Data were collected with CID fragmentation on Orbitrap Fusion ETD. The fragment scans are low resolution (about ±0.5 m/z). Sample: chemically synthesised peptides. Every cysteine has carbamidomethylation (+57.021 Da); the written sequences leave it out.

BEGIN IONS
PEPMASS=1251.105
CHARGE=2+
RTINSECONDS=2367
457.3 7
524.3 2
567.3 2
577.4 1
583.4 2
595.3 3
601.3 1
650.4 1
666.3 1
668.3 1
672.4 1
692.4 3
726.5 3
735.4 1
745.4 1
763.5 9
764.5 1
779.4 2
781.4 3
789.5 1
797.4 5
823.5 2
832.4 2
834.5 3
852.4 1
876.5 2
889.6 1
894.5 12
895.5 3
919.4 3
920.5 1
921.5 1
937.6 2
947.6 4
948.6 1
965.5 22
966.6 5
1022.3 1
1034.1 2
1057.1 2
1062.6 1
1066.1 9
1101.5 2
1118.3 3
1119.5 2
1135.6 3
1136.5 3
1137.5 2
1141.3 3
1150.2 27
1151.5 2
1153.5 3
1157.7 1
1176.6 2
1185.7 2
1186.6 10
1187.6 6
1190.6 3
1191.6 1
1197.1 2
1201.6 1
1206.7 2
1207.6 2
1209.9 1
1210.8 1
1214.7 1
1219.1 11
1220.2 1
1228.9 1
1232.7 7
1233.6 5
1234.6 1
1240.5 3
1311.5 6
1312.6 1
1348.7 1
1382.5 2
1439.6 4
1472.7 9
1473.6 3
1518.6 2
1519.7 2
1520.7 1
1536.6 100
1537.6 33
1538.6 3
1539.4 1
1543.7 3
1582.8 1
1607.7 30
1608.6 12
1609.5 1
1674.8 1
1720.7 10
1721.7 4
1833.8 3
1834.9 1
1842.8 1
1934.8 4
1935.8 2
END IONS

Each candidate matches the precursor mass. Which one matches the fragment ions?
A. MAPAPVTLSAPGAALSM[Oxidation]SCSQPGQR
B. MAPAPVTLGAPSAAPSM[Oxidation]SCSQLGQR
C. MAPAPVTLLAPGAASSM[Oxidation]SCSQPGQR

C
Tally of matched b and y ions: 17 for A, 12 for B and 28 for C.

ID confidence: confident
Explained peaks:
m/z 457.3: y4
m/z 919.4: y8
m/z 1153.5: y10
m/z 1240.5: y11
m/z 1311.5: y12
m/z 1382.5: y13
m/z 1439.6: y14
m/z 1536.6: y15
m/z 1607.7: y16
m/z 1720.7: y17
m/z 1833.8: y18
m/z 1934.8: y19
m/z 1066.1: y21^2+
m/z 1150.2: y23^2+
m/z 781.4: b8
m/z 894.5: b9
m/z 965.5: b10
m/z 1190.6: b13
m/z 1135.6: y10-18
m/z 1136.5: y10-17
m/z 1518.6: y15-18
m/z 763.5: b8-18
m/z 876.5: b9-18
m/z 947.6: b10-18
m/z 764.5: b8-18 iso1
m/z 895.5: b9 iso1
m/z 920.5: y8 iso1
m/z 948.6: b10-18 iso1
m/z 966.6: b10 iso1
m/z 1137.5: y10-17 iso1
m/z 1191.6: b13 iso1
m/z 1312.6: y12 iso1
m/z 1537.6: y15 iso1
m/z 1608.6: y16 iso1
m/z 1721.7: y17 iso1
m/z 1834.9: y18 iso1
m/z 1935.8: y19 iso1